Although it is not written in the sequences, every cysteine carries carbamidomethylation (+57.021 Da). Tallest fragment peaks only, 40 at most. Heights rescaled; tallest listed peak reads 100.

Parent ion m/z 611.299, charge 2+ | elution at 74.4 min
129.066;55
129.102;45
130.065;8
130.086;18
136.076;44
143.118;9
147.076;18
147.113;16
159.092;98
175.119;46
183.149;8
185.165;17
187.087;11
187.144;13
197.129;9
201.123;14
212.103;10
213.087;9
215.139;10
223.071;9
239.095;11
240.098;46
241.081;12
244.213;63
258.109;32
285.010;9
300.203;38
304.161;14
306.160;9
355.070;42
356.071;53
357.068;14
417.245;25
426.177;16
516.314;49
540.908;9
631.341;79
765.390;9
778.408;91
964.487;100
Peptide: EQWFDVLER (confidence 99%)
Mods: none | Molecular formula: C56H80N14O17 | Monoisotopic mass: 1220.5826 Da | Explained intensity: 51% | Protein: Spatacsin C-terminal domain-containing protein (EHI_141850, C4LW31) | Protein positions: 1321-1329 | Neutral mass: 1220.583 Da | Residues the ladder does not order: E1-Q2
Ions assigned: immonium W = 159.092, y1 = 175.119, b2-H2O = 240.098, b2-NH3 = 241.081, b2 = 258.109, y2 = 304.161, y3 = 417.245, b3-H2O = 426.177, y4 = 516.314, y5 = 631.341, y6 = 778.408, y7 = 964.487

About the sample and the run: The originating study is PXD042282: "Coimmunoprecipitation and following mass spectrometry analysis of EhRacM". Sample organism: Entamoeba histolytica HM-1:IMSS. Sample details: strain: HM-1:IMSS; material: trophozoites; genotype: empty vector (pEhEx-HA mock); treatment: DSP crosslinking; medium: BIS medium; extract: anti-HA co-immunoprecipitation eluate. Enzyme used for proteolysis: trypsin. Instrument for these spectra: Orbitrap Fusion Lumos.